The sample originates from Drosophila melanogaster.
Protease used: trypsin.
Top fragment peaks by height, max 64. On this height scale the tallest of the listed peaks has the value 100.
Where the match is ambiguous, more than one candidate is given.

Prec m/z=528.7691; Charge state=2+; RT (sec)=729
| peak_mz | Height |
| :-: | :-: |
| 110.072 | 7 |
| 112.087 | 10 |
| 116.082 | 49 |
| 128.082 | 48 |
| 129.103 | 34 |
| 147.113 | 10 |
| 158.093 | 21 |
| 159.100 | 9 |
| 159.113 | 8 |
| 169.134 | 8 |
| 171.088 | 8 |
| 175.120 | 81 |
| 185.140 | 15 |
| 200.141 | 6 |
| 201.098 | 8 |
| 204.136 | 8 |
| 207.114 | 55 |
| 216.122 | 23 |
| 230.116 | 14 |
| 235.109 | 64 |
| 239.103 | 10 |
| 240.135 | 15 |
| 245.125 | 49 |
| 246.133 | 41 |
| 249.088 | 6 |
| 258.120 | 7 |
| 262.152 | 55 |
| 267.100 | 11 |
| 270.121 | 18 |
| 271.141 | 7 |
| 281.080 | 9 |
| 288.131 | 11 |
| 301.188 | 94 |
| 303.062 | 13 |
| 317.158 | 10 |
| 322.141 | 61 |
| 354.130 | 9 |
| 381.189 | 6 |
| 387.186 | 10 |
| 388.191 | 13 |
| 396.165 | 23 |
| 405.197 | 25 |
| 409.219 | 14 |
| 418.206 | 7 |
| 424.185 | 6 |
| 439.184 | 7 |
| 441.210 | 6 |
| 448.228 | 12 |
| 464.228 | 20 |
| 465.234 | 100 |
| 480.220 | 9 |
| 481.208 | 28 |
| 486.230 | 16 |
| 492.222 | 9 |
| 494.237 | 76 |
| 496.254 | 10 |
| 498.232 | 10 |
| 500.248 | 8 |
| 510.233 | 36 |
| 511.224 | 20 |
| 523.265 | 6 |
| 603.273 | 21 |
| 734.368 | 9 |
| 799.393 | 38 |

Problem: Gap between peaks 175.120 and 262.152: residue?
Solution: The gap is 87.032, which matches serine (S), residue mass 87.032.

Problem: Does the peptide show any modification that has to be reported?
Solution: No modification to report.

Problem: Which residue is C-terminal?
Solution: R = arginine.

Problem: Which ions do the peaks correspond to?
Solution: y1 = 175.120 | y2 = 262.152 | y5 = 603.273 | y7 = 799.393 | y1-NH3 = 158.093 | y2-NH3 = 245.125 | b2-H2O = 240.135 | immonium R-NH3 = 112.087

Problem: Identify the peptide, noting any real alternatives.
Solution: EKPVPEDSR (high)

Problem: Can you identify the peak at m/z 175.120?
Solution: The annotation at m/z 175.120 is y1, which stands for the last residue (R), charge 1+.